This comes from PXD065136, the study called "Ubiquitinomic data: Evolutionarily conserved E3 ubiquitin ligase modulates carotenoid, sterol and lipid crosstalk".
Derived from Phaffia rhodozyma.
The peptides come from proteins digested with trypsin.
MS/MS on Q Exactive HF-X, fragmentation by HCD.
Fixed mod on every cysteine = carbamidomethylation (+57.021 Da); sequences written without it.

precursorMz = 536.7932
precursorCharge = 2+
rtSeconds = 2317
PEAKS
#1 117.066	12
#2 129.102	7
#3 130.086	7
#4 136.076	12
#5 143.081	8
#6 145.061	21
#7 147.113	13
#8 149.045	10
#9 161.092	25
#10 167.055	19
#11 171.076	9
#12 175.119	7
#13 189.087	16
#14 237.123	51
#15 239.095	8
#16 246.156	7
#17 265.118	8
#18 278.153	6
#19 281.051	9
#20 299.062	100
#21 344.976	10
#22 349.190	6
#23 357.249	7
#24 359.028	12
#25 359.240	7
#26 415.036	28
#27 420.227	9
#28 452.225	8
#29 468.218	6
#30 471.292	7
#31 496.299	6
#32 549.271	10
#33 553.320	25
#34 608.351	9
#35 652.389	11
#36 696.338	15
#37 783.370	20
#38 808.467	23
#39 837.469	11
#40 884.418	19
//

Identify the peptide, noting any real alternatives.
TYSLHNPIK, very strong

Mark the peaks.
129.102,y1-H2O
130.086,y1-NH3
136.076,Y immonium
147.113,y1
237.123,a2
265.118,b2
357.249,y3
452.225,internal SLHN
471.292,y4
608.351,y5
808.467,y7
Probably co-isolated: TSTSFEAAMK, 2+, precursor 536.75. Ions: b2 189.087, y2 278.153, y3 349.190, y4 420.227, y5 549.271, y6 696.338, y7 783.370, y8 884.418